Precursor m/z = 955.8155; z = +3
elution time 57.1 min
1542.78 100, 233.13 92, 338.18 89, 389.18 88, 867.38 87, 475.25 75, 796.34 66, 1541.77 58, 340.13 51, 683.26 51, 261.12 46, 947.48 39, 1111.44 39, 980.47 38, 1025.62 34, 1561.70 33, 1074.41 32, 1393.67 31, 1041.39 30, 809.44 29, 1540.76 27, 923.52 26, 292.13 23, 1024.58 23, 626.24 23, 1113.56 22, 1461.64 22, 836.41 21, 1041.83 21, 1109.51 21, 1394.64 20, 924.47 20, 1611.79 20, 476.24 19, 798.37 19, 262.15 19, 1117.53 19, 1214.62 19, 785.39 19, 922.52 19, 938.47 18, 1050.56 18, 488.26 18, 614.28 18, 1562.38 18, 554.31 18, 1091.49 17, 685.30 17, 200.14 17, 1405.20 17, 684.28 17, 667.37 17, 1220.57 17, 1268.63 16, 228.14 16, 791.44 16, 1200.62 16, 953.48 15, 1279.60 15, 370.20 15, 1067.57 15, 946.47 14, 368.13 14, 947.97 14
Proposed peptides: {"NEKPVVAAIQGM(ox)AFGGGLELALGC(triox)HYR": "90%"}
Modifications: oxidation on M12 and trioxidation on C24
Share of listed intensity explained: 35%
Backbone bonds with an ion: 15 of 26
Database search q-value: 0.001
Protein match: Peroxisomal bifunctional enzyme (EHHADH, Q08426)
Position in protein: 86-112
Protein's organism: Homo sapiens
Observed mass: 2864.425 Da
Order taken from the database: N1-V6, I9-G11, G17-L18, Y26-R27
Annotated peaks: 338.18 y(2), 867.38 y(7), 475.25 y(3), 796.34 y(6), 683.26 y(5), 980.47 y(8), 1393.67 y(13), 809.44 b(8), 1540.76 y(14), 626.24 y(4), 1109.51 y(9), 1611.79 y(15), 785.39 b(16)-NH3^2, 554.31 b(11)^2, 1091.49 y(9)-H2O, 667.37 b(6), 228.14 internal GGL, 791.44 b(8)-H2O, 1279.60 y(11)

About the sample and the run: Sample organism: Homo sapiens. Recorded for this sample: material: kidney biopsy, formalin-fixed paraffin-embedded; clinical group: focal segmental glomerulosclerosis (children). The proteins were cleaved with trypsin. Fragment spectra were generated by HCD and measured on Q Exactive HF.